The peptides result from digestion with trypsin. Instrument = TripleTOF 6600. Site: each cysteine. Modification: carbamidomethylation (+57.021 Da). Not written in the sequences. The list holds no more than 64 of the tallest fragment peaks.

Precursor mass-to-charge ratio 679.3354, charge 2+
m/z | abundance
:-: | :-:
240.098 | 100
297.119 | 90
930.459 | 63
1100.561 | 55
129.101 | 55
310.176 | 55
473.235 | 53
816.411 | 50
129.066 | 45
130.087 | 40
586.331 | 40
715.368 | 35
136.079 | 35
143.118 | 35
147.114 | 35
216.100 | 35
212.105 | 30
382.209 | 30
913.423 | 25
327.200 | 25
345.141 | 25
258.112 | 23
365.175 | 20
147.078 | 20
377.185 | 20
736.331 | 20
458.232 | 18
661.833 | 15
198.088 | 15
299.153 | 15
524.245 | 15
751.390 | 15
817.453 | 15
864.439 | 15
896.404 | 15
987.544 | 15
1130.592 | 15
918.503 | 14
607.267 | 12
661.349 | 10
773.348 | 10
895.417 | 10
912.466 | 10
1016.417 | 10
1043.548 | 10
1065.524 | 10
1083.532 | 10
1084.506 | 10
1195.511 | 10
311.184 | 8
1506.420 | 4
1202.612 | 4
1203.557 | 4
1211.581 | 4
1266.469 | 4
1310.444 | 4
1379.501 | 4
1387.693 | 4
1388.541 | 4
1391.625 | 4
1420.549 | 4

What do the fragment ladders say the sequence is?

The precursor is at m/z 679.3354, its charge is 2+, and its neutral mass is 1356.656 Da.

y series | from C-terminus | start H2O + H+ (19.018):
y1 147.114: +128.096 = K
y2 310.176: +163.062 = Y
y3 473.235: +163.059 = Y
y4 586.331: +113.096 = L/I
y5 715.368: +129.037 = E
y6 816.411: +101.043 = T
y7 930.459: +114.048 = N
y8 1043.548: +113.089 = L/I
y9 1100.561: +57.013 = G
Mass difference, last y ion to MH+: 257.10 = a gap, perhaps A + W, or C(+57.02) + P, or E + Q

Here is the b series, read from the N-terminus and starting from a proton (1.007):
b2 258.112: +257.105 = a gap, perhaps A + W, or E + Q
b ion 1211.581: +953.469 = an unresolved gap
Difference between MH+ less water and the last b ion: 128.07 = K

Together the steps give <gap 257.105>GLNTELYYK, with each open stretch written as its mass. Read L as L or I.

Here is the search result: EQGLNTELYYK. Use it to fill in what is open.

EQ weighs 257.101, for the gap of 257.105.
Peptide mass: 1356.656 Da (calculated).

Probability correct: 0.99
Fragment assignments: 130.087 -> y1-17; 147.114 -> y1; 198.088 -> internal-NT-18; 216.100 -> internal-NT; 240.098 -> b2-18; 258.112 -> b2; 297.119 -> b3-18; 310.176 -> y2; 345.141 -> internal-NTE; 473.235 -> y3; 524.245 -> b5-18; 586.331 -> y4; 715.368 -> y5; 816.411 -> y6; 913.423 -> y7-17; 930.459 -> y7; 1043.548 -> y8; 1083.532 -> y9-17; 1100.561 -> y9; 1211.581 -> b10